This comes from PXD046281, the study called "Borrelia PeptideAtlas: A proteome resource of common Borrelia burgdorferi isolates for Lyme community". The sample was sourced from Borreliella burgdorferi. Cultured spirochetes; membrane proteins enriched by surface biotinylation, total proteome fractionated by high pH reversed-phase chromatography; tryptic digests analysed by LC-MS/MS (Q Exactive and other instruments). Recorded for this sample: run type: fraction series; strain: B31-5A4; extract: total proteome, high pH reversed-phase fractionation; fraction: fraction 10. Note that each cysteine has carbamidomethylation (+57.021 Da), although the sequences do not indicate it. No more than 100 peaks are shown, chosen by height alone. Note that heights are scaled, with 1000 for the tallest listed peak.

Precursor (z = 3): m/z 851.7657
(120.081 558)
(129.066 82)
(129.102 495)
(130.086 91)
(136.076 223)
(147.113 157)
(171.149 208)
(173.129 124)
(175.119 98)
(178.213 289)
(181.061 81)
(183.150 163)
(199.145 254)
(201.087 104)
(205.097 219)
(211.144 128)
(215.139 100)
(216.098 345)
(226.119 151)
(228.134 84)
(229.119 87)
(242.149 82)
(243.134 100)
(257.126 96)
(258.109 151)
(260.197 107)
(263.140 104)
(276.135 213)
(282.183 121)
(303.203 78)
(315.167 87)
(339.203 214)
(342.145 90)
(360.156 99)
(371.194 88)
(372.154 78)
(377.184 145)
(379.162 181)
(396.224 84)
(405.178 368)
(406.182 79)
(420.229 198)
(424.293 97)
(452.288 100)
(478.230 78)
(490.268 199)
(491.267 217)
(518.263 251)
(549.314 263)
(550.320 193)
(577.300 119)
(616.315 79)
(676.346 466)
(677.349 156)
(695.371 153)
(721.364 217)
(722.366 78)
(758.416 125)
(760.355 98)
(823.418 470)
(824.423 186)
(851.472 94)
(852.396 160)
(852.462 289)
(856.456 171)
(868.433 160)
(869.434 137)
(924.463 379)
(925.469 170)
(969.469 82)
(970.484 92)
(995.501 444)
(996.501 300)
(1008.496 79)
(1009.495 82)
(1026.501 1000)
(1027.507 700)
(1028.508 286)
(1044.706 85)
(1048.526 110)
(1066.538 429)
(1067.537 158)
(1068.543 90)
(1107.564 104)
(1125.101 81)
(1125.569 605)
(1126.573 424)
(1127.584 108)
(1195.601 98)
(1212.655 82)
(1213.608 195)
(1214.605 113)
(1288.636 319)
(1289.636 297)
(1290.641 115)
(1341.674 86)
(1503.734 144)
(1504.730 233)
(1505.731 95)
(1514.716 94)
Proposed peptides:
  FGAEIPIAGIAGDQFAATFGQACLK, probability 99%
Elemental formula: C116H177N29O34S | Monoisotopic mass: 2552.2733 Da | Share of listed intensity explained: 43% | Order not shown by the fragments: F1-G2, P6-G9, I10-D13, G20-Q21
Peak identities: {"147.113": "y1", "260.197": "y2", "420.229": "y3", "491.267": "y4", "676.346": "y6", "823.418": "y7", "924.463": "y8", "995.501": "y9", "1066.538": "y10", "1213.608": "y11", "1341.674": "y12", "205.097": "b2", "276.135": "b3", "405.178": "b4", "518.263": "b5", "856.456": "b9", "129.102": "y1-H2O", "130.086": "y1-NH3", "1048.526": "y10-H2O", "1195.601": "y11-H2O", "377.184": "a4", "490.268": "a5", "242.149": "int. IAG", "257.126": "int. GQA", "258.109": "int. GAE", "282.183": "int. PIA", "339.203": "int. PIAG", "371.194": "int. GAEI", "372.154": "int. AGDQ", "452.288": "int. PIAGI", "120.081": "immonium F", "406.182": "b4 M+1", "677.349": "y6 M+1", "824.423": "y7 M+1", "925.469": "y8 M+1", "996.501": "y9 M+1", "1067.537": "y10 M+1", "1068.543": "y10 M+2", "1214.605": "y11 M+1"}